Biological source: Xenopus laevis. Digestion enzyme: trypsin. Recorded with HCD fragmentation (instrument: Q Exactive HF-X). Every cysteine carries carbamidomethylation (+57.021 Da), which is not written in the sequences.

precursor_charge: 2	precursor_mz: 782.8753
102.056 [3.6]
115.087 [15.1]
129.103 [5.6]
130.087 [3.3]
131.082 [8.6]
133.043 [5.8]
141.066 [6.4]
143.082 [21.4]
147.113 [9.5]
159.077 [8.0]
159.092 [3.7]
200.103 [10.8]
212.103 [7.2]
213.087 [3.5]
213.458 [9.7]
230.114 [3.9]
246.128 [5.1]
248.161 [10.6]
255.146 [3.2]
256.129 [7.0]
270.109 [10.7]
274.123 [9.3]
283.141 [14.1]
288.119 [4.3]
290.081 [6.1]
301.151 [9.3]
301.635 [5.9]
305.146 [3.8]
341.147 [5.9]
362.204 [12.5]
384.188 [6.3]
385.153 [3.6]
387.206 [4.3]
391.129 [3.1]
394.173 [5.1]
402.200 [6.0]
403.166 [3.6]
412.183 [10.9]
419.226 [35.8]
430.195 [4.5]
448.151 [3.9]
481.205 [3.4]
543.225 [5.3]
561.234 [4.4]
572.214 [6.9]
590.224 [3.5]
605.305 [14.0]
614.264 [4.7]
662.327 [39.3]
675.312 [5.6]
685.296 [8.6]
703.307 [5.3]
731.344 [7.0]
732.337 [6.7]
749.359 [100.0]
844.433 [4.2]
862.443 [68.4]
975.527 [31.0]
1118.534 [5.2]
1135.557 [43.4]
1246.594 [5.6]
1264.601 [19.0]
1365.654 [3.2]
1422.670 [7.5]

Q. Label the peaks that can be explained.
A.
  749.359 y7
  862.443 y8
  1135.557 y10
  662.327 y6
  419.226 y4
  975.527 y9
  143.082 b2
  1264.601 y11
  115.087 a2
  283.141 b4-H2O
  605.305 y5
  362.204 y3
  412.183 b5-H2O
  200.103 b3
  270.109 internal GTE-H2O
  248.161 y2
  147.113 y1
  274.123 internal CL
  301.151 b4
  685.296 b7-H2O
  131.082 internal GT-CO
  159.077 internal GT
  1422.670 y13
  212.103 internal AGT-H2O
  731.344 y7-H2O
  572.214 b6-H2O
  732.337 y7-NH3
  141.066 internal GT-H2O
  290.081 internal EC
  402.200 y4-NH3
  133.043 immonium C(cam)
  1246.594 y11-H2O
  129.103 y1-H2O
  675.312 a7
  703.307 b7
  1118.534 y10-NH3
  246.128 internal CL-CO
  430.195 b5
  288.119 internal GTE
  387.206 internal CLI
  844.433 y8-H2O
  230.114 internal AGT
  448.151 internal GTEC
  159.092 immonium W
  102.056 immonium E
  403.166 internal ECL
  385.153 internal ECL-H2O
  590.224 b6
  130.087 y1-NH3
  1365.654 y12
  391.129 internal TEC

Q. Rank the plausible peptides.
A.
  AAGTECLISGWGNTK (confident)

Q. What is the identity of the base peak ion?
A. The m/z 749.359 peak is y7, meaning the last 7 residues (SGWGNTK), charge 1+.

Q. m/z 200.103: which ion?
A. The peak at m/z 200.103 comes from b3, that is, the first 3 residues (AAG), charge 1+.